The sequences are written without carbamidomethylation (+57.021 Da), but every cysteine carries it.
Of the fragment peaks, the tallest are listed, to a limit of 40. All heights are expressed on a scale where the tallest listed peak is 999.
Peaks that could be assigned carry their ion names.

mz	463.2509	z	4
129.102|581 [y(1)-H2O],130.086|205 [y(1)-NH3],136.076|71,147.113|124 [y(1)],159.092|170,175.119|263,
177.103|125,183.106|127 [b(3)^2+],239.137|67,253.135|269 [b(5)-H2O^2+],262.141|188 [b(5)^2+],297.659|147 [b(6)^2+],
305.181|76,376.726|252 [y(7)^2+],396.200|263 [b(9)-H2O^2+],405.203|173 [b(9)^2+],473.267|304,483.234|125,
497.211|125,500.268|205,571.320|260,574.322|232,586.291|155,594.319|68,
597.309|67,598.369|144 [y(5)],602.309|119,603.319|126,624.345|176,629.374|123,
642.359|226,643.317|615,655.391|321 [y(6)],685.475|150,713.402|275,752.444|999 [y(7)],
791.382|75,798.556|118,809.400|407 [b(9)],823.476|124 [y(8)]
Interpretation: RAHGTAASGFAAPGPRPTK [99%]
Mods: none
Formula: C80H128N28O23
Precursor error: +2.0 ppm
Intensity explained: 50%
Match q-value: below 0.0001
Source protein: Uncharacterized protein (BN1205_049580, B9QNY7)
Residues: 273-291
Organism: Toxoplasma gondii
Observed mass: 1848.974 Da
Residues whose order the peaks leave open: R1-H3, G4-T5, A7-G9, F10-A11, P15-T18

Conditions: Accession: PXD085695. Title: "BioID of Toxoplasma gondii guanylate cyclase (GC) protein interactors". Sample origin: Toxoplasma gondii RH. Sample conditions: strain: RH; material: tachyzoites (purified from human foreskin fibroblasts); treatment: biotin 160 µM; time: 18 h; medium: D10 medium on human foreskin fibroblasts; extract: streptavidin pull-down of biotinylated proteins, on-bead trypsin digest. Digestion of the proteins employed trypsin. Analysis was carried out on Q Exactive.